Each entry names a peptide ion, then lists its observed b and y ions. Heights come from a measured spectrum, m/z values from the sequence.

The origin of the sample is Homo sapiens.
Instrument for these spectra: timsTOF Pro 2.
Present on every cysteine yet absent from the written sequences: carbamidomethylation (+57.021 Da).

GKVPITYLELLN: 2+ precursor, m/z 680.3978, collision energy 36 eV
mz[285.192] = 537 <b3>
mz[359.229] = 999 <y3>
mz[382.245] = 800 <b4>
mz[488.271] = 518 <y4>
mz[495.329] = 495 <b5>
mz[596.377] = 504 <b6>
mz[601.356] = 689 <y5>
mz[759.440] = 564 <b7>
mz[872.524] = 296 <b8>
mz[978.551] = 92 <y8>
mz[1001.567] = 532 <b9>
mz[1075.603] = 532 <y9>
mz[1114.651] = 740 <b10>
mz[1227.735] = 421 <b11>

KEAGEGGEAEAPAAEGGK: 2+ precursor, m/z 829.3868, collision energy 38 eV
mz[461.235] = 304 <y5>
mz[532.273] = 411 <y6>
mz[629.325] = 260 <y7>
mz[700.362] = 251 <y8>
mz[758.332] = 390 <b8>
mz[829.369] = 999 <b9>
mz[829.405] = 535 <y9>
mz[900.442] = 148 <y10>
mz[958.411] = 204 <b10>
mz[1029.448] = 213 <b11>
mz[1143.528] = 207 <y13>
mz[1400.629] = 142 <y16>

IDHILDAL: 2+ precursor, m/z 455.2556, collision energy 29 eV
mz[366.177] = 754 <b3>
mz[479.261] = 999 <b4>
mz[592.345] = 383 <b5>
mz[707.372] = 686 <b6>
mz[778.409] = 705 <b7>
mz[796.420] = 140 <y7>

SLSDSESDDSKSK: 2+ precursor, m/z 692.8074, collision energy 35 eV
mz[449.272] = 429 <y4>
mz[619.257] = 719 <b6>
mz[679.326] = 743 <y6>
mz[766.358] = 446 <y7>
mz[895.400] = 917 <y8>
mz[982.432] = 611 <y9>
mz[1097.459] = 595 <y10>
mz[1184.491] = 355 <y11>
mz[1238.502] = 999 <b12>

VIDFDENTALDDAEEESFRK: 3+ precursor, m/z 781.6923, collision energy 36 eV
mz[213.160] = 621 <b2>
mz[328.187] = 666 <b3>
mz[475.255] = 301 <b4>
mz[537.314] = 550 <y4>
mz[590.282] = 417 <b5>
mz[613.270] = 352 <y10++>
mz[666.357] = 168 <y5>
mz[669.812] = 307 <y11++>
mz[705.331] = 356 <y12++>
mz[719.325] = 356 <b6>
mz[755.855] = 873 <y13++>
mz[795.400] = 178 <y6>
mz[877.397] = 356 <y15++>
mz[924.442] = 298 <y7>
mz[934.415] = 271 <b8>
mz[934.911] = 381 <y16++>
mz[1008.445] = 692 <y17++>
mz[1065.958] = 999 <y18++>
mz[1110.506] = 281 <y9>
mz[1118.536] = 204 <b10>
mz[1122.501] = 314 <y19++>
mz[1225.533] = 343 <y10>
mz[1338.617] = 294 <y11>
mz[1409.654] = 259 <y12>